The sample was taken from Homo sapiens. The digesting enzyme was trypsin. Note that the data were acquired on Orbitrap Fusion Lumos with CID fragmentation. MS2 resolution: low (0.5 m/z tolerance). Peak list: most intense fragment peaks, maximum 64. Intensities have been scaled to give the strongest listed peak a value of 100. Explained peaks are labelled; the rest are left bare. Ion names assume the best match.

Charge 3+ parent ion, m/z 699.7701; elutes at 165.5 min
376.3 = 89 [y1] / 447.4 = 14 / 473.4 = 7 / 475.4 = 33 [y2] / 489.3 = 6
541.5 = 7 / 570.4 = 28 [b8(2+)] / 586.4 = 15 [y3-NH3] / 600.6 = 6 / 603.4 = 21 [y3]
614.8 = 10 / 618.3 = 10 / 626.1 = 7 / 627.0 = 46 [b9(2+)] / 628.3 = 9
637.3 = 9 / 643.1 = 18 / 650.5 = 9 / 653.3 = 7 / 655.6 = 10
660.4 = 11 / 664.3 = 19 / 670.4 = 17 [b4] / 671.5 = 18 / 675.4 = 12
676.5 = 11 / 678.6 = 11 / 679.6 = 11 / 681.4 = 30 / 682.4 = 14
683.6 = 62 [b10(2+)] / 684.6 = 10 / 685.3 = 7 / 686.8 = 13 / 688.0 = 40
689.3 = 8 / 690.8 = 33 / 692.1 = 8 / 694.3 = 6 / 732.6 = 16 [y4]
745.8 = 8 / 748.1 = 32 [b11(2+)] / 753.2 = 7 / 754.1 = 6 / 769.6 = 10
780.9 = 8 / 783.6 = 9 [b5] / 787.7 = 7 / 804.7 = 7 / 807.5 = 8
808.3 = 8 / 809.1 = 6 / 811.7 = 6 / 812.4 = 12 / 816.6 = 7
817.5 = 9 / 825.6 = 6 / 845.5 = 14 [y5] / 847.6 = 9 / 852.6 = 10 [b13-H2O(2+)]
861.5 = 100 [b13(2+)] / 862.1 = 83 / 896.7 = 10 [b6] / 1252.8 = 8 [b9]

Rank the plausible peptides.
1) [TMT6plex]-DLLVLLNEILEQVK[TMT6plex] 99%

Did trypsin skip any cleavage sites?
Zero.